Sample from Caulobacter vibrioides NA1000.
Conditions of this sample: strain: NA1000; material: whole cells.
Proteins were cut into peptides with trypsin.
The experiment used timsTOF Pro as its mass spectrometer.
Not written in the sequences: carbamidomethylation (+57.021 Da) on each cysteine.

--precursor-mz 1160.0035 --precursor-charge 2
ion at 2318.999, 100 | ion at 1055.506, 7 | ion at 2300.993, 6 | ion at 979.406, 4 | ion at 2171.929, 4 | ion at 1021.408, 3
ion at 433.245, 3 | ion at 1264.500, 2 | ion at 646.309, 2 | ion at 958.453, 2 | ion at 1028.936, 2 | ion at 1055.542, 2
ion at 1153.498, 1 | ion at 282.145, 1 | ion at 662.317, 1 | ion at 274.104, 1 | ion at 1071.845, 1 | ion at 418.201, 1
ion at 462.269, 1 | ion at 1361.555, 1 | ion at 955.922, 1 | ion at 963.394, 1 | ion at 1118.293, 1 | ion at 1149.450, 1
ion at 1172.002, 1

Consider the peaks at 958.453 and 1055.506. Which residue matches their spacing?
The interval measures 97.053 and matches proline (P), residue mass 97.053.

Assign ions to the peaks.
- 418.20: y3 +NRE
- 646.31: y5 +DI
- 958.45: y8 +PSQ
- 1055.51: y9 +P
- 979.41: y18++
- 1028.94: y19++ +V
- 433.25: b4
- 662.32: b7 +GGD
- 1021.41: b10 +DDE
- 1264.50: b12 +EN
- 1361.56: b13 +P
- 2171.93: b20
- 2319.00: parent
- 282.15: int PPS

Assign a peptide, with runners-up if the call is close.
YVVAGGDDDEENPPSQDINRE
Posterior probability: 99%

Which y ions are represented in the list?
y3, y5, y8, y9, y18 and y19.

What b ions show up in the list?
b4, b7, b10, b12, b13 and b20.

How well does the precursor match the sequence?
Expected m/z 1160.0040; deviation -0.4 ppm.